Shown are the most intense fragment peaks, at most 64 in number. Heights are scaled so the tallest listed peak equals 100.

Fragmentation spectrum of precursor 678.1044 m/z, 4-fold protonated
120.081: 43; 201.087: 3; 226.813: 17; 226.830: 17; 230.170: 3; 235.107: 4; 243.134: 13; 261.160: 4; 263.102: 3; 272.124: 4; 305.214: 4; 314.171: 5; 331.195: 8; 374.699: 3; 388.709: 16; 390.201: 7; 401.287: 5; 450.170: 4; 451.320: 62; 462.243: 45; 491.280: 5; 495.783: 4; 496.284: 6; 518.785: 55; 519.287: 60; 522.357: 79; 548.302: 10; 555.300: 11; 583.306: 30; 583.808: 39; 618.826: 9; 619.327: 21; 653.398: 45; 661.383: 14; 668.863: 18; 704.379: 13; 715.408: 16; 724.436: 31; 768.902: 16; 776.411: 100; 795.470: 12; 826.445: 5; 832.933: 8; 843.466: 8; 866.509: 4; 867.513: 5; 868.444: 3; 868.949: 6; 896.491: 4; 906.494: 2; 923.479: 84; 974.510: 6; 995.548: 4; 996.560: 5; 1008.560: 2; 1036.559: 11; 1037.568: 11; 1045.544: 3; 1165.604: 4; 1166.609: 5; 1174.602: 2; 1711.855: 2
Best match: (tmtpro)-RGDDFITLNAEQAMQGAADILR
Posterior probability: 99%
Modified residues: a TMTpro tag on the N-terminus; Chemical formula: C109[13C]7H190N32[15N]2O38S; Monoisotopic mass: 2708.3877 Da; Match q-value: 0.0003; Observed mass: 2708.388 Da; Stretches of unproven order: R1-D4, F5-T7, L8-N9, G16-D19, I20-R22
Ion assignments:
120.081	immonium F
305.214	cleaved tag
374.699	b4++
401.287	y3
555.300	b7++
668.863	b9++
704.379	b10++
715.408	y7
768.902	b11++
826.445	y8-NH3
832.933	b12++
843.466	y8
868.444	b13++
868.949	b13++ iso1
974.510	y9
1045.544	y10
Apparently also in the isolation window: (tmtpro)-DAGLDFIEAAAMAK(tmtpro) [z=3] - y1 451.320, b2 491.280, y2 522.357, b3 548.302, y3 653.398, b4 661.383, y4 724.436, b5 776.411, y5 795.470, y6 866.509, b6 923.479, y7 995.548, b7 1036.559, b8 1165.604

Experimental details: The peptides come from proteins digested with trypsin. Acquisition was done on Orbitrap Fusion Lumos.